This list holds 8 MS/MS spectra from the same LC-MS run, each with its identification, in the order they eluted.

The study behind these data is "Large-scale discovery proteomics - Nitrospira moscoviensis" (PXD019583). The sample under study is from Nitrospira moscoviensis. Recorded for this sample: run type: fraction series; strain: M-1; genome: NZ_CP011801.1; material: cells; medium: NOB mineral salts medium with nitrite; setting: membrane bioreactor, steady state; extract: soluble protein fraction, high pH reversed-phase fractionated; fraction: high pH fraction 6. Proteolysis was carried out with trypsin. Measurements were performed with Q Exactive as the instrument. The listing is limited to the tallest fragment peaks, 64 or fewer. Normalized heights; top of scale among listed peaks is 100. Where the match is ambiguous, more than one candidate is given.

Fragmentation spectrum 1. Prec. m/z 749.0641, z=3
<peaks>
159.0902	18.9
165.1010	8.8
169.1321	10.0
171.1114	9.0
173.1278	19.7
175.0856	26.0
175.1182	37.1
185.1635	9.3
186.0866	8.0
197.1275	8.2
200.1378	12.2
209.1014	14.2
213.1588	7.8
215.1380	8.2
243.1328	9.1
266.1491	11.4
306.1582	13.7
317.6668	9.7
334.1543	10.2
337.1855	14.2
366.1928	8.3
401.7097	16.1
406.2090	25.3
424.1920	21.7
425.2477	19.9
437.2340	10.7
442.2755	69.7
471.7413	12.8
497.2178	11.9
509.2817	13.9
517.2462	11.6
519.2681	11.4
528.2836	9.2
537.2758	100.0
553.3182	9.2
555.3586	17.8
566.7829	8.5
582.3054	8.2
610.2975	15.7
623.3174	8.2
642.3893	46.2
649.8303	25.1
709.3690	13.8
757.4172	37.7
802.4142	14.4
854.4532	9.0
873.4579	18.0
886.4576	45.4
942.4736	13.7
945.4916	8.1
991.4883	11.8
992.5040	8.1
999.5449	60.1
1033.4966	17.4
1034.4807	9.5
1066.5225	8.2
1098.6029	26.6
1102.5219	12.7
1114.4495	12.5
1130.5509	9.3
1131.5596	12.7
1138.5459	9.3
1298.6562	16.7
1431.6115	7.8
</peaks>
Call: AHGSAIPPAAC[Carbamidomethyl]LVIEDSLPGIR with an M+1 precursor
Certainty: 0.99
Alternative assignments: nothing close
Formula: C98H162N28O30S
Matched intensity: 66%
Protein match: Putative beta-phosphoglucomutase (NITMOv2_1428, A0A0K2GA83)
Matched peaks: y_1 (175.1182), y_4 (442.2755), y_5 (555.3586), y_6 (642.3893), y_7 (757.4172), y_8 (886.4576), y_9 (999.5449), y_10 (1098.6029), y_16++ (854.4532), b_2 (209.1014), b_5 (424.1920), b_6 (537.2758), b_7++ (317.6668), b_8++ (366.1928), b_9 (802.4142), b_9++ (401.7097), b_10 (873.4579), b_10++ (437.2340), b_11 (1033.4966), b_11++ (517.2462), b_13++ (623.3174), y_4-NH3 (425.2477), b_6-H2O (519.2681), a_6 (509.2817), internal-GI (171.1114), internal-LV-CO (185.1635), internal-LV (213.1588), internal-IE-CO (215.1380), internal-IE (243.1328), internal-PPA (266.1491), internal-PPAA (337.1855), internal-PPAAC[Carbamidomethyl] (497.2178), internal-PPAAC[Carbamidomethyl]L (610.2975)

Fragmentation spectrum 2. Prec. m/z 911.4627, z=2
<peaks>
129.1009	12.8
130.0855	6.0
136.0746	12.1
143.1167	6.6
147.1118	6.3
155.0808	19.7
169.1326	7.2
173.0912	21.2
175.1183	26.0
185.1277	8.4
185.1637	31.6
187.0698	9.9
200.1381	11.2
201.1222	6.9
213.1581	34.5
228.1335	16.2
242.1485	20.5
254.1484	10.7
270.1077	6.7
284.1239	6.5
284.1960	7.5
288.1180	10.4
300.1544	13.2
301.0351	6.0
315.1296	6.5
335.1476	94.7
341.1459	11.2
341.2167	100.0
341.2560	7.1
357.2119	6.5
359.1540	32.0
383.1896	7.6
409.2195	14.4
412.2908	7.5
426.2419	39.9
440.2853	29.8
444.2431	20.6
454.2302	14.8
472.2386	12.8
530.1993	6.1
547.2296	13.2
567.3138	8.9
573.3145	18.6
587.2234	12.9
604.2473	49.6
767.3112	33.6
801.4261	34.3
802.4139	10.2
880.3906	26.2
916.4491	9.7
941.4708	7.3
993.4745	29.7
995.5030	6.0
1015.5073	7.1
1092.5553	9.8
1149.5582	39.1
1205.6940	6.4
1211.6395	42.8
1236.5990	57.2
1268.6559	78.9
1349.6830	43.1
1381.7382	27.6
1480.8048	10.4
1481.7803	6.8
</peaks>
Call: ATEGILSGVLLYGPDC[Carbamidomethyl]R with an M+1 precursor
Certainty: 0.99
Alternative assignments: nothing close
Formula: C79H129N21O26S
Matched intensity: 55%
Protein match: Right handed beta helix domain-containing protein (NITMOv2_0314, A0A0K2G816)
Matched peaks: y_1 (175.1183), y_2 (335.1476), y_4 (547.2296), y_5 (604.2473), y_6 (767.3112), y_7 (880.3906), y_8 (993.4745), y_9 (1092.5553), y_10 (1149.5582), y_11 (1236.5990), y_12 (1349.6830), b_2 (173.0912), b_4 (359.1540), b_5 (472.2386), y_4-NH3 (530.1993), y_5-NH3 (587.2234), b_2-H2O (155.0808), b_3-H2O (284.1239), b_4-H2O (341.1459), b_5-H2O (454.2302), b_6-H2O (567.3138), a_5 (444.2431), internal-VL-CO (185.1637), internal-EG (187.0698), internal-LS (201.1222), internal-VL (213.1581), internal-GPD (270.1077), internal-GIL (284.1960), internal-TEG (288.1180), internal-EGI (300.1544), internal-LSGV (357.2119), imm Y (136.0746)

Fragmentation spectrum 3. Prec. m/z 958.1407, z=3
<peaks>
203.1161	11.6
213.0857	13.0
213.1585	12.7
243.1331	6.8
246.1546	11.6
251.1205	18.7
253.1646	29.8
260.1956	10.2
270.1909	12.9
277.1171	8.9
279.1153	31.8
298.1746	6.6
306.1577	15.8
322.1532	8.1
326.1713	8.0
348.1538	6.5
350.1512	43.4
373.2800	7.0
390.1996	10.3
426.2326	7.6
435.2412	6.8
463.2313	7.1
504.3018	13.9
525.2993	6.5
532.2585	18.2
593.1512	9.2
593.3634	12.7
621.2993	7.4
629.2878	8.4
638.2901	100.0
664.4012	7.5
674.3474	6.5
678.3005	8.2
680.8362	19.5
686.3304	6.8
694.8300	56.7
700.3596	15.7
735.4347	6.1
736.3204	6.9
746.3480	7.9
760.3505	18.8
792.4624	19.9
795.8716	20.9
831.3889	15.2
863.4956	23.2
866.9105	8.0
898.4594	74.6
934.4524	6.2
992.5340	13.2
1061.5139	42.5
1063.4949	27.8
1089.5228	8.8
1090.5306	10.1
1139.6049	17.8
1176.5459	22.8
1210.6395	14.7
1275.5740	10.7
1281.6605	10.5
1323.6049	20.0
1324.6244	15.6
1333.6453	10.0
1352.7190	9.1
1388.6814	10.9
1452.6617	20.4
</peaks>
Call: VIVHTSHC[Carbamidomethyl]EPDIMAAAFEAGAAGYLIK with an M+1 precursor
Certainty: 0.99
Alternative assignments: nothing close
Formula: C128H199N33O38S2
Matched intensity: 43%
Protein match: Response regulatory domain-containing protein (NITMOv2_4039, A0A0K2GHJ5)
Matched peaks: y_2 (260.1956), y_3 (373.2800), y_5 (593.3634), y_6 (664.4012), y_7 (735.4347), y_8 (792.4624), y_9 (863.4956), y_10 (992.5340), y_11 (1139.6049), y_12 (1210.6395), y_14 (1352.7190), b_2 (213.1585), b_8 (934.4524), b_9 (1063.4949), b_11 (1275.5740), b_11++ (638.2901), b_12++ (694.8300), b_13++ (760.3505), b_14++ (795.8716), b_15++ (831.3889), b_16++ (866.9105), b_11-H2O++ (629.2878), internal-PD (213.0857), internal-FE (277.1171), internal-PDI (326.1713), internal-AFE (348.1538)

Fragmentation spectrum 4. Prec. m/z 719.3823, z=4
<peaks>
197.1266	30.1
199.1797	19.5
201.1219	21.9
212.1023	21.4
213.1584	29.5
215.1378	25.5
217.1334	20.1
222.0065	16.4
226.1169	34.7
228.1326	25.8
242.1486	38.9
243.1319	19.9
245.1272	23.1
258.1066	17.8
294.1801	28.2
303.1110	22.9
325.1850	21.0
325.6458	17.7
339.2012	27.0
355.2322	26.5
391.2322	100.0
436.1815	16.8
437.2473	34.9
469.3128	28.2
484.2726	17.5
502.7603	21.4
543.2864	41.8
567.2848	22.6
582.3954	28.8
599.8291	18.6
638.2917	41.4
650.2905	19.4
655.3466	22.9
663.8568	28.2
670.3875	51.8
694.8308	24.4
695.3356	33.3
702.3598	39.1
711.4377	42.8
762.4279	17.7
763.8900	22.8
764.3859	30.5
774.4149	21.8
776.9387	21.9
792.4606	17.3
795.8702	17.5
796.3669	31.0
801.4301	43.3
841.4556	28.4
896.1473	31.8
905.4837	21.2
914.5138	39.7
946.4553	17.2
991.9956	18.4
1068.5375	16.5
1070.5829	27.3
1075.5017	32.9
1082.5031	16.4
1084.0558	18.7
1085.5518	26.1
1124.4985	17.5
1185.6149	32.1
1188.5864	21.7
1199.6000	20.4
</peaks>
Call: STPQESHALLQEILQIPDQAELTRR with an M+1 precursor
Certainty: 0.90
Alternative assignments: nothing close
Formula: C123H205N37O42
Matched intensity: 17%
Protein match: EVE domain-containing protein (NITMOv2_1337, A0A0K2G9Z4)
Matched peaks: y_7++ (437.2473), y_9 (1085.5518), y_9++ (543.2864), y_10++ (599.8291), y_11++ (663.8568), y_13++ (776.9387), y_14++ (841.4556), y_15++ (905.4837), b_14++ (774.4149), y_9-NH3 (1068.5375), y_11-NH3++ (655.3466), b_18-H2O++ (991.9956)

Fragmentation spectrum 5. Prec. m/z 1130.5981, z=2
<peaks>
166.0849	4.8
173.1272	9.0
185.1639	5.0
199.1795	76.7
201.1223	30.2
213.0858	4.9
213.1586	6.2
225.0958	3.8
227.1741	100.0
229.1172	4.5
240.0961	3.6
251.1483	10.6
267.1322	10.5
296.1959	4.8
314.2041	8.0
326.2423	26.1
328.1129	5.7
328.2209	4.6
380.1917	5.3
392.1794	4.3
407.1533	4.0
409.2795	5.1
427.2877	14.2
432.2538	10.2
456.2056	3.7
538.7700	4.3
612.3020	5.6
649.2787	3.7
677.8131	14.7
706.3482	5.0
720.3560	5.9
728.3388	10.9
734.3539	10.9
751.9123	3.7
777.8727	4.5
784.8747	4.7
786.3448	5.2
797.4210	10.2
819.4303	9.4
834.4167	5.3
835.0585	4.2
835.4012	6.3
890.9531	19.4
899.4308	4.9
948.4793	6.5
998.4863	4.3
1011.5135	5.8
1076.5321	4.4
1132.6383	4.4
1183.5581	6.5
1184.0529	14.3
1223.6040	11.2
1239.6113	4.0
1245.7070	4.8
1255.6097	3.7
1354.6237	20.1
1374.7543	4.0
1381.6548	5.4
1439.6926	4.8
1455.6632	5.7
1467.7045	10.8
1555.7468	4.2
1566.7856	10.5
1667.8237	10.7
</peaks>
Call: IIVTPDDKLHLEQYDLVTF with an M+1 precursor
Certainty: 0.99
Alternative assignments: nothing close
Formula: C105H163N23O32
Matched intensity: 59%
Protein match: Ribonuclease G (rng, A0A0K2G8M1)
Matched peaks: y_1 (166.0849), y_2 (267.1322), b_2 (227.1741), b_3 (326.2423), b_4 (427.2877), b_10 (1132.6383), b_11 (1245.7070), b_12 (1374.7543), b_13++ (751.9123), b_15++ (890.9531), b_4-H2O (409.2795), a_2 (199.1795), internal-VT-CO (173.1272), internal-IV-CO (185.1639), internal-VT (201.1223), internal-PD (213.0858), internal-IV (213.1586), internal-DL (229.1172), internal-LH (251.1483), internal-IVT-H2O (296.1959), internal-IVT (314.2041), internal-PDD (328.1129), internal-HLE (380.1917), internal-YDL (392.1794), internal-QYD (407.1533), internal-PDDK (456.2056), internal-PDDKLH (706.3482)

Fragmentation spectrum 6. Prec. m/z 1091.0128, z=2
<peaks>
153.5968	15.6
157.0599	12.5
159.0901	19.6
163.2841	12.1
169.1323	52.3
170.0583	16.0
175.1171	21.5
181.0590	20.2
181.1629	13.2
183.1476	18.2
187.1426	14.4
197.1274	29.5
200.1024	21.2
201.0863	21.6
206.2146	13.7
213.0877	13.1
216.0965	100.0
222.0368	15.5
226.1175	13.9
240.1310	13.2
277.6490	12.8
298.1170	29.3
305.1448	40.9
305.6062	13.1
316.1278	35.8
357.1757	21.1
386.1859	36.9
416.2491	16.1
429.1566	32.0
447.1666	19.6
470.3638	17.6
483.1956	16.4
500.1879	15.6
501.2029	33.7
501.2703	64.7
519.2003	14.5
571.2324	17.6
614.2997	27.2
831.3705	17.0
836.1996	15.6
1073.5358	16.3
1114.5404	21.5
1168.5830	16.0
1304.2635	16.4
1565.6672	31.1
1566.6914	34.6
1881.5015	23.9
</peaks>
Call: EWMAAFLTDPC[Carbamidomethyl]KDIPVSQA with an M+2 precursor
Certainty: 0.90
Alternative assignments: nothing close
Formula: C97H147N23O30S2
Matched intensity: 38%
Protein match: Phosphoribosylglycinamide formyltransferase (purN, A0A0K2G999)
Matched peaks: y_3 (305.1448), y_5 (501.2703), y_10 (1114.5404), b_2 (316.1278), b_3 (447.1666), b_13 (1565.6672), y_2-H2O (200.1024), y_2-NH3 (201.0863), b_2-H2O (298.1170), b_3-H2O (429.1566), b_4-H2O (500.1879), b_5-H2O (571.2324), b_7-H2O (831.3705), internal-PC[Carbamidomethyl]K (386.1859), imm W (159.0901)

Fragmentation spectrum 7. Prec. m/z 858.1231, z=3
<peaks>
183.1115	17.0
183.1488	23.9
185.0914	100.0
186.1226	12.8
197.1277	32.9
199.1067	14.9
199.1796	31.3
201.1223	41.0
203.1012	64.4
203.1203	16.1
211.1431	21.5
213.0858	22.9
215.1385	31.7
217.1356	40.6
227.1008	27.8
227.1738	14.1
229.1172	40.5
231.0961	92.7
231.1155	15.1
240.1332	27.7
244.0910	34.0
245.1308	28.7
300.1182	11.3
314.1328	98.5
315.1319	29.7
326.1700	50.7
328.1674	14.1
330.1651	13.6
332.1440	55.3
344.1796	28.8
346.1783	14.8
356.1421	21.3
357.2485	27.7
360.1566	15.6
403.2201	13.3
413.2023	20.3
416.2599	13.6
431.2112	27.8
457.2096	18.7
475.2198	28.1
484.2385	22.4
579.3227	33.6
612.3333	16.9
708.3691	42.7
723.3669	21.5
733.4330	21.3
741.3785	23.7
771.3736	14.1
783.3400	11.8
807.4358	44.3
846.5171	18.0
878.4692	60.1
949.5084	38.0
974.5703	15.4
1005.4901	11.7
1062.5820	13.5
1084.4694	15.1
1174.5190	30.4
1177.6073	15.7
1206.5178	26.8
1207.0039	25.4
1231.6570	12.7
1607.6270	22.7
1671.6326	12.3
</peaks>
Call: IINAIHALQQEYDLAAVEYGALR with an M+1 precursor
Certainty: 0.99
Alternative assignments: nothing close
Formula: C116H183N31O35
Matched intensity: 21%
Protein match: Uncharacterized protein (NITMOv2_1725, A0A0K2GB22)
Matched peaks: y_4 (416.2599), y_5 (579.3227), y_6 (708.3691), y_7 (807.4358), y_8 (878.4692), y_9 (949.5084), y_10 (1062.5820), y_11 (1177.6073), b_2 (227.1738), b_7 (733.4330), b_8 (846.5171), b_9 (974.5703), b_11 (1231.6570), y_6-NH3++ (346.1783), a_2 (199.1796)

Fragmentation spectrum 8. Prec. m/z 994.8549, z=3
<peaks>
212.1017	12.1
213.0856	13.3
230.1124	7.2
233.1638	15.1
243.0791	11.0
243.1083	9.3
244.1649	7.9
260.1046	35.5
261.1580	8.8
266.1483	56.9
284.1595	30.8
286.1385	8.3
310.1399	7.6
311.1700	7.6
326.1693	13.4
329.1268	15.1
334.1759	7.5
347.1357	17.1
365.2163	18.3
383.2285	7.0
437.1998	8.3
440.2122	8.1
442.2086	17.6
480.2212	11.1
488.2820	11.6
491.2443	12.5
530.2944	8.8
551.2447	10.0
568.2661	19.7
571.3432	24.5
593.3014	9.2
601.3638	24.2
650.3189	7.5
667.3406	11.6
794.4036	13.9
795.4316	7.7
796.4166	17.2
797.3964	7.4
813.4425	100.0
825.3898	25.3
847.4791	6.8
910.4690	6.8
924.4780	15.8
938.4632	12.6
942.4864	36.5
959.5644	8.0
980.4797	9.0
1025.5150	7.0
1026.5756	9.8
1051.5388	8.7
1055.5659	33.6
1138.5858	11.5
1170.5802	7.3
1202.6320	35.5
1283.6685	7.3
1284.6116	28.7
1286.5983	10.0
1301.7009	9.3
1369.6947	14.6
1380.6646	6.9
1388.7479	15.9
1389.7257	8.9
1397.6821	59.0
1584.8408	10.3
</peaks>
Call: MQSIITMLHDGGIPVSVFIEPDLNQVK with an M+1 precursor
Certainty: 0.99
Alternative assignments: nothing close
Formula: C133H217N33O40S2
Matched intensity: 70%
Protein match: Pyridoxine 5'-phosphate synthase (pdxJ, A0A0K2GIY9)
Matched peaks: y_4 (488.2820), y_5 (601.3638), y_7 (813.4425), y_8 (942.4864), y_9 (1055.5659), y_10 (1202.6320), y_11 (1301.7009), y_14 (1584.8408), b_2 (260.1046), b_3 (347.1357), b_12 (1284.6116), b_13 (1397.6821), b_15++ (797.3964), y_7-H2O (795.4316), y_7-NH3 (796.4166), y_8-H2O (924.4780), y_10-NH3++ (593.3014), b_2-NH3 (243.0791), b_3-H2O (329.1268), b_4-H2O (442.2086), b_13-NH3 (1380.6646), a_13 (1369.6947), internal-PD (213.0856), internal-FI-CO (233.1638), internal-NQ (243.1083), internal-FI (261.1580), internal-PVS-H2O (266.1483), internal-PVS (284.1595), internal-PDL (326.1693), internal-SVF (334.1759), internal-PVSV (383.2285), internal-PDLN (440.2122), internal-PVSVF (530.2944), internal-PDLNQ (568.2661), internal-PDLNQV (667.3406)